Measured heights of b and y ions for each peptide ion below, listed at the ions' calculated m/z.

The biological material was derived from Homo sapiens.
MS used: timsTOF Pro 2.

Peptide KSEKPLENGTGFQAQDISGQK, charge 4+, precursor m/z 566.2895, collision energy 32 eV
332.193 41 y3
345.177 18 b3
388.201 51 y7++
419.225 47 y4
473.272 30 b4
532.309 48 y5
570.325 29 b5
647.336 100 y6
683.409 16 b6
775.394 23 y7
790.371 12 y15++
812.451 20 b7
846.432 26 y8
922.463 16 b17++

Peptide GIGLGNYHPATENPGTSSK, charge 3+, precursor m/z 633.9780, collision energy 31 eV
321.177 17 y3
341.218 25 b4
479.246 22 y5
490.751 12 b10++
544.765 16 y11++
576.299 26 y6
613.294 22 y12++
690.342 13 y7
751.847 16 y14++
780.358 40 y15++
812.405 20 b8
836.900 27 y16++
865.411 100 y17++
920.432 9 y9
991.469 19 y10
1088.522 11 y11
1210.585 11 b12

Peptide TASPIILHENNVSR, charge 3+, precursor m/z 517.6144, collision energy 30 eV
260.124 38 b3
428.207 55 y7++
470.261 39 b5
475.262 42 y4
484.749 57 y8++
541.291 68 y9++
589.305 80 y5
597.833 61 y10++
646.359 63 y11++
689.875 100 y12++
718.348 55 y6
855.407 81 y7
968.491 83 y8
1081.575 38 y9

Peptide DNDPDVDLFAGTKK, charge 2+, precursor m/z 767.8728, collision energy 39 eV
345.104 65 b3
433.277 67 y4
504.314 100 y5
651.382 24 y6
764.466 45 y7
771.279 53 b7
879.493 80 y8
884.363 29 b8
978.562 40 y9
1093.589 64 y10
1190.642 32 y11
1305.668 33 y12

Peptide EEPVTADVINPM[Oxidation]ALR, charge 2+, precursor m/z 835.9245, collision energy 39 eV
259.092 74 b2
356.145 71 b3
359.240 55 y3
455.214 42 b4
556.261 77 b5
603.328 26 y5
627.298 64 b6
717.371 100 y6
742.325 41 b7
830.455 45 y7
841.394 67 b8
929.524 37 y8
954.478 54 b9
1044.551 29 y9
1068.521 47 b10
1115.588 44 y10
1165.573 23 b11
1216.635 38 y11
1315.704 38 y12
1496.730 68 b14

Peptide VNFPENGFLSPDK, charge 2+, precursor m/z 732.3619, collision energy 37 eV
214.119 77 b2
359.193 100 y3
361.187 57 b3
446.225 66 y4
559.309 76 y5
706.377 59 y6
763.398 78 y7
877.441 51 y8
1006.484 47 y9
1103.537 36 y10

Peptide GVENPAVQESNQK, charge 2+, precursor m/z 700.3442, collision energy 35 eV
286.140 34 b3
400.183 52 b4
476.246 86 y4
497.235 57 b5
568.273 12 b6
605.289 56 y5
667.341 13 b7
733.348 100 y6
795.400 23 b8
832.416 62 y7
903.453 70 y8
1000.506 42 y9
1114.549 64 y10

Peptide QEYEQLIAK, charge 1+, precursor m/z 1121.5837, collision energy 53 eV
218.150 54 y2
258.108 41 b2
421.172 64 b3
444.318 41 y4
550.214 55 b4
572.377 43 y5
678.273 39 b5
701.419 52 y6
791.357 100 b6
864.483 37 y7
904.441 72 b7
975.478 39 b8

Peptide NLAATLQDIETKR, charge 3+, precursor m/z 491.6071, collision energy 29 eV
299.171 40 b3
404.262 60 y3
533.304 37 y4
552.306 100 y9++
587.825 49 y10++
623.344 43 y11++
646.388 59 y5
679.886 57 y12++
761.415 26 y6
889.474 46 y7
1002.558 19 y8
1103.605 34 y9

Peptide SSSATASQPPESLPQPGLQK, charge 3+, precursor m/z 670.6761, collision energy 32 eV
275.171 29 y2
333.140 31 b4
384.224 42 y7++
388.255 23 y3
434.188 36 b5
445.277 11 y4
505.225 33 b6
542.330 28 y5
592.257 41 b7
597.330 30 y11++
645.856 100 y12++
670.388 26 y6
720.316 76 b8
767.441 81 y7
788.920 26 y15++
839.444 26 y16++
874.963 27 y17++
880.525 20 y8
961.995 20 y19++
967.557 20 y9
1130.496 13 b12
1193.652 36 y11
1243.580 2 b13
1290.705 22 y12

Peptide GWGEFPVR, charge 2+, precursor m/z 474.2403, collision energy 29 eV
274.187 32 y2
371.240 100 y3
518.309 46 y4
647.351 16 y5
704.373 53 y6

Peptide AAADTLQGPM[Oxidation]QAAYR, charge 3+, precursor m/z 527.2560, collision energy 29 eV
409.219 81 y3
426.705 82 y7++
430.193 56 b5
455.216 70 y8++
480.257 72 y4
543.277 81 b6
608.315 66 y5
728.357 50 b8
755.350 52 y6
852.403 39 y7
909.425 100 y8
1037.483 38 y9
1150.567 44 y10